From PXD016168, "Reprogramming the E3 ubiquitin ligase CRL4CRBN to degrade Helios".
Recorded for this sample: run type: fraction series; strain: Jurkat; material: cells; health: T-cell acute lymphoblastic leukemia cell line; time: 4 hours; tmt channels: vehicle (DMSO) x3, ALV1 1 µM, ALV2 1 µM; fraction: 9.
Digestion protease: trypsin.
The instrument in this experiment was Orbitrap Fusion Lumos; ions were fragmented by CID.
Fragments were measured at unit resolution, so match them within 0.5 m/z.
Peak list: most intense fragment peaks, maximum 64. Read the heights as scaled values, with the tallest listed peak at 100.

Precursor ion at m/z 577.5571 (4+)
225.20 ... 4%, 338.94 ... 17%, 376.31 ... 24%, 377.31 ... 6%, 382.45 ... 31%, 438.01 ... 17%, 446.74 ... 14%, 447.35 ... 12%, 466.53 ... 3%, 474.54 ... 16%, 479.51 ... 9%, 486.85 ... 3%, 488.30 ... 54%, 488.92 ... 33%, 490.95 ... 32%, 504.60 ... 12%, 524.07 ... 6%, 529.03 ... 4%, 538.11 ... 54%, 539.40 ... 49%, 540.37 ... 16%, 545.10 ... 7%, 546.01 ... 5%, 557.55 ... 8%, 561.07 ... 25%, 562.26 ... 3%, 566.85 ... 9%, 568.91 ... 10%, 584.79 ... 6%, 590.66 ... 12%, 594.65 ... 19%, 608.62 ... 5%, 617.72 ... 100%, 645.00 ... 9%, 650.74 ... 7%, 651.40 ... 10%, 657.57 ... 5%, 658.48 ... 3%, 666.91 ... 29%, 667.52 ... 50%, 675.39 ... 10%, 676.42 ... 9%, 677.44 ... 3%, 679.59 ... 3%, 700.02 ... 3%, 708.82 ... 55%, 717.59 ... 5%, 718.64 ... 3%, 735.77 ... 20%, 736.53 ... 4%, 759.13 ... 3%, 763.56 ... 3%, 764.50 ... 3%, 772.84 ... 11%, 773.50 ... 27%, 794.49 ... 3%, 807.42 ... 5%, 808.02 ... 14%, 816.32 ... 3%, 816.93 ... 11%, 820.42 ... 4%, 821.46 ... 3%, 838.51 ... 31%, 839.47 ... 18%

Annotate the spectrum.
[(376.31, "y1"), (539.40, "y2"), (338.94, "y3(2+)"), (763.56, "y4"), (382.45, "y4(2+)"), (446.74, "y5(2+)"), (561.07, "y7(2+)"), (617.72, "y8(2+)"), (666.91, "y9(2+)"), (735.77, "y10(2+)"), (490.95, "y10(3+)"), (675.39, "b5"), (838.51, "b6"), (488.30, "b7(2+)"), (538.11, "b8(2+)"), (594.65, "b9(2+)"), (708.82, "b11(2+)"), (772.84, "b12(2+)"), (590.66, "b14(3+)"), (820.42, "b6-18"), (377.31, "y1 iso1"), (540.37, "y2 iso1"), (821.46, "b6-18 iso1"), (839.47, "b6 iso1")]

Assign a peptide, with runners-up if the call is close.
(+229.16)-ETGGTYHVILDESHYK(+229.16)
How sure: confident
Alternative assignments: none close

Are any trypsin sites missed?
No missed cleavages.

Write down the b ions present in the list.
b5, b6, b7, b8, b9, b11, b12 and b14.

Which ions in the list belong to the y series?
y1, y2, y3, y4, y5, y7, y8, y9 and y10.

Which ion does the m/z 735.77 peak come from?
Ion y10(2+) is the peak at m/z 735.77: the last 10 residues (HVILDESHYK), charge 2+.